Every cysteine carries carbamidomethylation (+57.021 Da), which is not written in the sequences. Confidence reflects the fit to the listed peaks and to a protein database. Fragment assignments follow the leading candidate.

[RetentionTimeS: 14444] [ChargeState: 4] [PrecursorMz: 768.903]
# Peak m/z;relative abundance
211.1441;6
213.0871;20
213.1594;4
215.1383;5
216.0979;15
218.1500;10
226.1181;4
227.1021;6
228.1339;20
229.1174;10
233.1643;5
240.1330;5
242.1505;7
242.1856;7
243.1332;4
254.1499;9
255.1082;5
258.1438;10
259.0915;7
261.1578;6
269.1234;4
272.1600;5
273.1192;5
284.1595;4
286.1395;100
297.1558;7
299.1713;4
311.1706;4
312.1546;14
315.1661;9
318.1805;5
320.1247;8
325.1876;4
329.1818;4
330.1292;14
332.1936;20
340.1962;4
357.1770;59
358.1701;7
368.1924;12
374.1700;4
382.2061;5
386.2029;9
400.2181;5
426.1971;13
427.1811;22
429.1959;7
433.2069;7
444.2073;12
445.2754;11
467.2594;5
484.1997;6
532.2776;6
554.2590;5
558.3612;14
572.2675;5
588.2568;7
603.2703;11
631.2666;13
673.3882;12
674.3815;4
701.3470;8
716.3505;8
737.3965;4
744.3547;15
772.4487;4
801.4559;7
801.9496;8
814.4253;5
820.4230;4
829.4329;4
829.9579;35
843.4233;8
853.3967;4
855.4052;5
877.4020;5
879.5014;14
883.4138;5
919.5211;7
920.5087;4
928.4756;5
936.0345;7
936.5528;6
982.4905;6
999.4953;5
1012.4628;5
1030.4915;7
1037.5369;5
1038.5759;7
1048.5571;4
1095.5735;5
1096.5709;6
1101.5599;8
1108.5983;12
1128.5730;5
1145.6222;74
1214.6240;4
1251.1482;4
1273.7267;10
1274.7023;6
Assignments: 213.0871 int. PD | 213.1594 int. LV | 216.0979 int. SQ | 218.1500 y2 | 226.1181 int. QP | 227.1021 int. PE | 228.1339 int. IN | 229.1174 int. DI | 233.1643 int. FL-CO | 242.1856 int. LK | 254.1499 int. LAS-H2O | 258.1438 a2 | 261.1578 int. FL | 272.1600 int. LAS | 273.1192 int. GGAS | 286.1395 b2 | 299.1713 int. INA | 312.1546 int. PDV | 315.1661 y3-NH3 | 318.1805 int. GFL | 320.1247 int. DGF | 329.1818 a3 | 330.1292 int. DVD | 332.1936 y3 | 357.1770 b3 | 374.1700 int. PEF | 400.2181 int. LASQ | 426.1971 b4-H2O | 427.1811 int. PDVD | 433.2069 int. DGFL | 444.2073 b4 | 445.2754 y4 | 484.1997 int. PDVDG | 554.2590 b5-H2O | 558.3612 y5 | 572.2675 b5 | 673.3882 y6 | 701.3470 int. PEFVDI | 772.4487 y7 | 801.4559 y15++ | 829.9579 y16++ | 879.5014 y17++ | 883.4138 b8 | 919.5211 y8 | 936.0345 y18++ | 1048.5571 y9 | 1128.5730 y10-NH3 | 1145.6222 y10 | 1251.1482 y24++ | 1273.7267 y11
Suggested sequence: [+43.0058]-ELASQPDVDGFLVGGASLKPEFVDIINAK
Probability correct: 99%
Mods: carbamylation on the N-terminus; Formula: C138H218N34O45; Theoretical neutral mass: 3071.5815 Da; Explained intensity: 68%; Cleavages seen: 19 of 28; Species: Homo sapiens; Measured neutral mass: 3071.583 Da

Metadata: This one is from Homo sapiens. Proteins were proteolysed with trypsin. Dissociation method: HCD.